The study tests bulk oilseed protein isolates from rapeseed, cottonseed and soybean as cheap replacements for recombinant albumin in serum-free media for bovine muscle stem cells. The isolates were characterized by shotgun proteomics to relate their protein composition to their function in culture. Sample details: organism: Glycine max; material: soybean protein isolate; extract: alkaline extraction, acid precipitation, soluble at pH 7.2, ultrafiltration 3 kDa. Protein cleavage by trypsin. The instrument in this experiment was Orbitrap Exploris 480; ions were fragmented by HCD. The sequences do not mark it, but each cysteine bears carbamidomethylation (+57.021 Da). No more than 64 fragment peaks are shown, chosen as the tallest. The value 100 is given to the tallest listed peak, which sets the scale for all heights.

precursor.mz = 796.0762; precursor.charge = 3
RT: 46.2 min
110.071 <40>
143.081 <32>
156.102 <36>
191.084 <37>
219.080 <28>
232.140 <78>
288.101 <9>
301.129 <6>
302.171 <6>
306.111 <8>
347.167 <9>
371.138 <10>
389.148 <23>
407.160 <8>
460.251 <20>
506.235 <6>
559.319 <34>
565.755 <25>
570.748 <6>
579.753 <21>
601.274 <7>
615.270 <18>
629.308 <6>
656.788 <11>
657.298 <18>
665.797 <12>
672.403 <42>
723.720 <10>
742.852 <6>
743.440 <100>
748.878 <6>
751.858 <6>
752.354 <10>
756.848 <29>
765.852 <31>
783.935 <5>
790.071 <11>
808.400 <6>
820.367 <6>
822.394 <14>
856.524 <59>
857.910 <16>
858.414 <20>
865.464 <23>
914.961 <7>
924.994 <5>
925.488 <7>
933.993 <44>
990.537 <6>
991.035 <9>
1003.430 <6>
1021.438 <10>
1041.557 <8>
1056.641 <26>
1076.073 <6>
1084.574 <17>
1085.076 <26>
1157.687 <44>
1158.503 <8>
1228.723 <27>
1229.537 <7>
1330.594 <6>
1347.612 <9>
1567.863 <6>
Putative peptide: SMSTIHYNSHATK[Lactyl]IALVIDGR, more likely than not, 75% or none of these, less likely, 25%
Precursor neutral mass: 2385.207 Da
Annotation:
* 110.07 = imm H
* 191.08 = a2
* 219.08 = b2
* 232.14 = y2
* 288.10 = b3-H2O
* 301.13 = internal HY
* 302.17 = internal TK[Lactyl]
* 306.11 = b3
* 347.17 = y3
* 389.15 = b4-H2O
* 407.16 = b4
* 460.25 = y4
* 559.32 = y5
* 570.75 = b10-H2O^2
* 579.75 = b10^2
* 615.27 = b11^2
* 629.31 = a6
* 656.79 = b12-H2O^2
* 657.30 = b6
* 665.80 = b12^2
* 672.40 = y6
* 743.44 = y7
* 756.85 = b13-H2O^2
* 765.85 = b13^2
* 783.94 = y14^2
* 790.07 = precursor-H2O^3
* 820.37 = b7
* 822.39 = b14^2
* 856.52 = y8
* 857.91 = b15^2
* 858.41 = b15^2+i
* 865.46 = y15^2
* 924.99 = y16-H2O^2
* 925.49 = y16-NH3^2
* 933.99 = y16^2
* 990.54 = y17^2
* 991.04 = y17^2+i
* 1003.43 = b9-H2O
* 1021.44 = b9
* 1056.64 = y9
* 1084.57 = y19^2
* 1085.08 = y19^2+i
* 1157.69 = y10
* 1158.50 = b10
* 1228.72 = y11
* 1229.54 = b11
* 1330.59 = b12